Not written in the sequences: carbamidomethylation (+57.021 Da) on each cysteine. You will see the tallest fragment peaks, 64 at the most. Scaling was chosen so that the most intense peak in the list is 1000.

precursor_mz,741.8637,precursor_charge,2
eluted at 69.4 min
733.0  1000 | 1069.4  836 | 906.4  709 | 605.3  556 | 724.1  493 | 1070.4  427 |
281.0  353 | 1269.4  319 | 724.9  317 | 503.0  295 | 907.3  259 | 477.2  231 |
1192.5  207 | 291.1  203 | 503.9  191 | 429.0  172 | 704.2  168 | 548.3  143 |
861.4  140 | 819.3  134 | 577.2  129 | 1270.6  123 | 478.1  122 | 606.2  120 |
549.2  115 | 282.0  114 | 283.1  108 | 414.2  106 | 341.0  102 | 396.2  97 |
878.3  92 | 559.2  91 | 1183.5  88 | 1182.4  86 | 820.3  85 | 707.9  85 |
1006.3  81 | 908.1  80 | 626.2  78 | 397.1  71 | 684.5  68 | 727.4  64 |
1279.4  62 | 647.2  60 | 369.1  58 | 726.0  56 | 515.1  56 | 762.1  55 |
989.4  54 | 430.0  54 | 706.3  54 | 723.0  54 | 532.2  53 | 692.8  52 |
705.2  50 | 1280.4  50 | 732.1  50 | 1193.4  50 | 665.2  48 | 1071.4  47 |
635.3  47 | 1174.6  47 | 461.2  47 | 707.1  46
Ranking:
1. VNSLYSDVGAWSGK 0.99
Mods: none
Monoisotopic mass: 1481.7151 Da
Precursor mass error: -1.5 ppm
Bond coverage: 11 of 13
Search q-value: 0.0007
Neutral mass: 1481.713 Da
Residues whose order the peaks leave open: V1-N2, G13-K14
Ions assigned:
m/z 291.1: y3
m/z 477.2: y4
m/z 548.3: y5
m/z 605.3: y6
m/z 704.2: y7
m/z 819.3: y8
m/z 906.4: y9
m/z 1069.4: y10
m/z 1182.4: y11
m/z 1269.4: y12
m/z 635.3: y12++
m/z 414.2: b4
m/z 577.2: b5
m/z 878.3: b8
m/z 1006.3: b10
m/z 1192.5: b11
m/z 1279.4: b12
m/z 626.2: y12-H2O++
m/z 396.2: b4-H2O
m/z 559.2: b5-H2O
m/z 647.2: b6-NH3
m/z 861.4: b8-NH3
m/z 989.4: b10-NH3
m/z 1174.6: b11-H2O
m/z 733.0: p-H2O++
m/z 606.2: y6 isotope
m/z 705.2: y7 isotope
m/z 820.3: y8 isotope
m/z 907.3: y9 isotope
m/z 1070.4: y10 isotope
m/z 1193.4: b11 isotope
m/z 1270.6: y12 isotope
m/z 1280.4: b12 isotope

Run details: The sample was sourced from Pieris rapae rapae. The study characterizes the sperm proteome of the Cabbage White butterfly, comparing fertilizing eupyrene sperm with anucleate apyrene sperm. Sperm morphs were separated by panning from wild-caught adult males, pooled three males per biological replicate (six per morph), and analyzed label-free with technical replicates. Proteins were proteolysed with trypsin. The measurements used Orbitrap Fusion Lumos as the mass spectrometer and CID for fragmentation. The fragment scans are low resolution (about ±0.5 m/z).